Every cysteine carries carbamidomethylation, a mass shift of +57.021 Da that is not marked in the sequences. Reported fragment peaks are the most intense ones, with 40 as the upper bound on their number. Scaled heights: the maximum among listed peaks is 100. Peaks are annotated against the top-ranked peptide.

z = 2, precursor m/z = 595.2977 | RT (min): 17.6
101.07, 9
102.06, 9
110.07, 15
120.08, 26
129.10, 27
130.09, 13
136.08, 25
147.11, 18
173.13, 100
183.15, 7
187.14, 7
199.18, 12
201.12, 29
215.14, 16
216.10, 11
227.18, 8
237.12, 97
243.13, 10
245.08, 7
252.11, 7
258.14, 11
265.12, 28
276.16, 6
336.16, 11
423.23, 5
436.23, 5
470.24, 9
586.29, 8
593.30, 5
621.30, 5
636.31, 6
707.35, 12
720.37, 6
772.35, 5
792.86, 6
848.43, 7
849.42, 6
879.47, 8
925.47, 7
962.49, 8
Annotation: y4 470.24 | y9 925.47 | b2 +TY 265.12 | b3 +A 336.16 | y2-H2O 201.12 | a2 237.12 | p-H2O++ 586.29 | internal IAHN 436.23 | imm E 102.06 | imm H 110.07 | imm Y 136.08
Candidate peptides:
* TYAAEIAHNIS (tentative)
Precursor neutral mass: 1188.581 Da

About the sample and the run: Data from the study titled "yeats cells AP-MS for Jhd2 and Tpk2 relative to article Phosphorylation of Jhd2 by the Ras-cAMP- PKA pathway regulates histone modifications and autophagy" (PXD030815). The sample derives from Saccharomyces cerevisiae. Sample details: material: affinity-purified protein complexes from cell lysate; medium: YPD rich medium; time: grown to OD600 1.0; extract: anti-FLAG or IgG bead affinity purification, on-bead trypsin digest. Enzyme: trypsin. The measurements used Q Exactive HF as the mass spectrometer and HCD for fragmentation.